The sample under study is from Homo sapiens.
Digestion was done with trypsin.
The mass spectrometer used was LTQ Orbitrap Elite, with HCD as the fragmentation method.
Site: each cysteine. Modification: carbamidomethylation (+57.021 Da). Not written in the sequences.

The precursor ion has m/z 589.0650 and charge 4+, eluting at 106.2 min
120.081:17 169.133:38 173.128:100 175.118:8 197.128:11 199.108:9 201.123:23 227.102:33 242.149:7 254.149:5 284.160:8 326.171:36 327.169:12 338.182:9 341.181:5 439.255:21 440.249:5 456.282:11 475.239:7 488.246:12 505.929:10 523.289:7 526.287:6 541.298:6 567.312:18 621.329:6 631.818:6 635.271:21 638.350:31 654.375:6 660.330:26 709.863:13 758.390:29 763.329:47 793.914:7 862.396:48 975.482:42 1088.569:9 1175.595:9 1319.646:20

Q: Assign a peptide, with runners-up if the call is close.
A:
#1 SLPEVLQAPVGSSILVQCHYR (prob. 99%)

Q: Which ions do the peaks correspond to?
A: 169.13 (int(PV-CO)); 173.13 (a2); 175.12 (y1); 197.13 (int(PV)); 199.11 (int(PE-CO)); 201.12 (b2); 227.10 (int(PE)); 242.15 (int(LQ)); 254.15 (int(PVG)); 326.17 (int(PEV)); 338.18 (y2); 341.18 (int(PVGS)); 439.26 (int(LPEV)); 475.24 (y3); 488.25 (y7^2); 505.93 (y13^3); 526.29 (b5); 541.30 (int(PVGSSI)); 567.31 (int(PEVLQ)); 631.82 (y10^2); 635.27 (y4); 638.35 (int(PEVLQA)); 660.33 (y11^2); 709.86 (y12^2); 758.39 (y13^2); 763.33 (y5); 793.91 (y14^2); 862.40 (y6); 975.48 (y7); 1088.57 (y8); 1175.60 (y9); 1319.65 (y11)

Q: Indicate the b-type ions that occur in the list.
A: b2 and b5.